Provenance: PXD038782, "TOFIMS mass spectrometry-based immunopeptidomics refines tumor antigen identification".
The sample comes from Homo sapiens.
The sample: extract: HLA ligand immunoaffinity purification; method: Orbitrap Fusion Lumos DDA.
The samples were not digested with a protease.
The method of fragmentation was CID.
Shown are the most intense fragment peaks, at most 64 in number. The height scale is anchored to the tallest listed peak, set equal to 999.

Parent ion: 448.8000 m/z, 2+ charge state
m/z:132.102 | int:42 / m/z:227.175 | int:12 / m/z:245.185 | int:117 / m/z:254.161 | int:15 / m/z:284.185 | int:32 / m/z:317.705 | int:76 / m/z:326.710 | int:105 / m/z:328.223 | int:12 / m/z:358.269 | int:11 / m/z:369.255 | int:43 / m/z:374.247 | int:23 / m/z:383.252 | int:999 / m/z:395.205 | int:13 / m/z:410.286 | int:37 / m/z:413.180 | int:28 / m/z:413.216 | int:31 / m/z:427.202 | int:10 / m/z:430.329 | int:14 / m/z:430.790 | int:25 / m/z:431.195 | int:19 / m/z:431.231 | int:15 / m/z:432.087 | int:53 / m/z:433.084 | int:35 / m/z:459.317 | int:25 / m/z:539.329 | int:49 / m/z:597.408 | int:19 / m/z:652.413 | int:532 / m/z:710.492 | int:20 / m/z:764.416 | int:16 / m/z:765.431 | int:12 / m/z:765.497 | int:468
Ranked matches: {"RPALTLLL": "moderate", "APRTLLLL": "very weak"}
More than one sequence is compatible with the scan.
Precursor neutral mass: 895.585 Da
Peak labels (top candidate):
mz,ion
132.102,y(1)
227.175,y(2)-H2O
245.185,y(2)
254.161,b(2)
317.705,b(6)-H2O²⁺
326.710,b(6)²⁺
328.223,LTL internal
358.269,y(3)
374.247,b(7)-H2O²⁺
383.252,b(7)²⁺
459.317,y(4)
539.329,b(5)
652.413,b(6)
765.497,b(7)